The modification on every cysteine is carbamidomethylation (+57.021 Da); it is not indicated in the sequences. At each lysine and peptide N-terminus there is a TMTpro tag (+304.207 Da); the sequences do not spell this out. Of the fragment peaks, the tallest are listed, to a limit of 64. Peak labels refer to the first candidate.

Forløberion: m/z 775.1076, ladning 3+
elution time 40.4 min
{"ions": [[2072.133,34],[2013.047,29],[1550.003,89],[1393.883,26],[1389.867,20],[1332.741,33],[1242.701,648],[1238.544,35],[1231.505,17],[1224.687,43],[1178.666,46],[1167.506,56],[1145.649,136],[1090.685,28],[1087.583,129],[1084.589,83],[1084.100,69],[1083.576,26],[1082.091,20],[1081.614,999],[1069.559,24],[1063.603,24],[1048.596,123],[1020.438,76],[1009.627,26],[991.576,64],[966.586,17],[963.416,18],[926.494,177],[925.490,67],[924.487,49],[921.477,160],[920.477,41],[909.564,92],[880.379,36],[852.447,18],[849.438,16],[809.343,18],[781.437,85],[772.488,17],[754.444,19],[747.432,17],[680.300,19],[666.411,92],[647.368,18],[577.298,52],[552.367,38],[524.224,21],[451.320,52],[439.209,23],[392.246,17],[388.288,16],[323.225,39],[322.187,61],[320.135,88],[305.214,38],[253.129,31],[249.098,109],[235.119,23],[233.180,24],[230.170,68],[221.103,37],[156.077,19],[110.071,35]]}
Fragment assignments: 451.320: y1 | 552.367: y2 | 666.411: y3 | 781.437: y4 | 991.576: y6 | 1048.596: y7 | 1145.649: y8 | 1242.701: y9 | 909.564: b3 | 966.586: b4 | 1081.614: b5 | 1178.666: b6 | 1332.741: b8 | 1224.687: y9-18 | 1063.603: b5-18 | 577.298: internal PPGPID | 305.214: intact tag
Putative peptide: GKDGDPPGPIDNTK - very high
Molecular formula: C83[13C]21H170N20[15N]6O32
Explained intensity: 55%
Bonds covered: 10 of 13
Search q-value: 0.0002
Protein's organism: Rattus norvegicus
Measured neutral mass: 2322.301 Da
Residues whose order the peaks leave open: G1-D3, P9-I10

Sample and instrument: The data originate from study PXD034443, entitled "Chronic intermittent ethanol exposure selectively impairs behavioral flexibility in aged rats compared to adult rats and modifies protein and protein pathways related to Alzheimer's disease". Derived from Rattus norvegicus. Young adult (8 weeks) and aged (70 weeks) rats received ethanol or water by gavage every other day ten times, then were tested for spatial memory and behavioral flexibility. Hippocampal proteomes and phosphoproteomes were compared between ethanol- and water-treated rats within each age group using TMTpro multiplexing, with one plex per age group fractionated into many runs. The sample: material: hippocampus; time: young adult (8 weeks old at start); tmt mix: ethanol gavage and water gavage rats; fraction: 24. The protease used was trypsin. The spectra were recorded on Q Exactive HF.